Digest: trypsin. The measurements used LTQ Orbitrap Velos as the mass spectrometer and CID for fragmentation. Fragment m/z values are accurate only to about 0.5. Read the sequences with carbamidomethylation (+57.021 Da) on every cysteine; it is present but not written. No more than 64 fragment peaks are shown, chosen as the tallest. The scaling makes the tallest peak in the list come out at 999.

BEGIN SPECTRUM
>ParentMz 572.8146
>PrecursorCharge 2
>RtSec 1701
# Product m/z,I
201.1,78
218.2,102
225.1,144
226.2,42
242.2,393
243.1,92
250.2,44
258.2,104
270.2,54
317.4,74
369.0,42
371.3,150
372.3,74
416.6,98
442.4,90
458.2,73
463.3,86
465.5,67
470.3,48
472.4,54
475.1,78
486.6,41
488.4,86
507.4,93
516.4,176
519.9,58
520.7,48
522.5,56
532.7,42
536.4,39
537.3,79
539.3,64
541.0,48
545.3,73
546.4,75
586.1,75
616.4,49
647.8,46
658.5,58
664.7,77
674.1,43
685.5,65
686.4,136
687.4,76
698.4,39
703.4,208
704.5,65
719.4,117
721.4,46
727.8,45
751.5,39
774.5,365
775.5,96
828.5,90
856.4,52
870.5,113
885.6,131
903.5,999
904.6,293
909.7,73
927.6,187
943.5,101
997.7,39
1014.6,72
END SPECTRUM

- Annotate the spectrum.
  218.2 (y2 +KA), 317.4 (y3 +V), 545.3 (y5 +EV), 703.4 (y7 +GT), 774.5 (y8 +A), 903.5 (y9 +E), 516.4 (y10++ +Q), 242.2 (b2 +IQ), 371.3 (b3 +E), 442.4 (b4 +A), 828.5 (b8), 927.6 (b9 +V), 201.1 (y2-NH3), 685.5 (y7-H2O), 686.4 (y7-NH3), 885.6 (y9-H2O), 1014.6 (y10-NH3), 507.4 (y10-H2O++), 225.1 (b2-NH3), 687.4 (y7-NH3 isotope), 704.5 (y7 isotope), 775.5 (y8 isotope), 904.6 (y9 isotope)

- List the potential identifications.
  #1 IQEAGTEVVKA [99%]

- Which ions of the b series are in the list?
  b2, b3, b4, b8 and b9.